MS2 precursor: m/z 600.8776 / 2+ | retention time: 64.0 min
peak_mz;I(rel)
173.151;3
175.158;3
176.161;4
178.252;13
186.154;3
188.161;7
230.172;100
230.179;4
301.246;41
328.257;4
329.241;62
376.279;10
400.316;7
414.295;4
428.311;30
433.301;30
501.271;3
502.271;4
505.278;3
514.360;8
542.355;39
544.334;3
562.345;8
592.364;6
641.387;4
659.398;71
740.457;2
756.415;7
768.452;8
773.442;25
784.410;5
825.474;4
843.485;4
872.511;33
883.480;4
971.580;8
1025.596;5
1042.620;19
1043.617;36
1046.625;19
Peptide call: [TMT6plex]-VVNPEGK[TMT6plex]
Chance of being right: 99%
Mods: a TMT 6/10/11-plex tag on the N-terminus and a TMT 6/10/11-plex tag on K7 | Formula: C48[13C]8H95N11[15N]2O15 | Theoretical neutral mass: 1199.7280 Da | Precursor mass error: +10.6 ppm | Explained intensity: 77% | Backbone bonds with an ion: 6 of 6 | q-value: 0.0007 | Organism: Desulfitobacterium hafniense | Specificity: one end was not made by the enzyme | Order taken from the database: none
Ions assigned: 230.172 whole tag, 301.246 a1, 329.241 b1, 376.279 y1, 400.316 a2, 428.311 b2, 433.301 y2, 514.360 a3, 542.355 b3, 544.334 y3-H2O, 562.345 y3, 592.364 prec-NH3²⁺, 641.387 y4-H2O, 659.398 y4, 740.457 a5, 756.415 y5-NH3, 768.452 b5, 773.442 y5, 825.474 b6, 872.511 y6

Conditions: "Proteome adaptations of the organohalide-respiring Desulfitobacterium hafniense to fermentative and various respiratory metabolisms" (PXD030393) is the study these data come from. The sample is from Desulfitobacterium hafniense DCB-2. Recorded for this sample: strain: DCB-2; material: cells; extract: OFF-Gel peptide fraction; fraction: 06. enzyme=trypsin. Acquisition details: instrument Orbitrap Fusion Lumos, fragmentation HCD.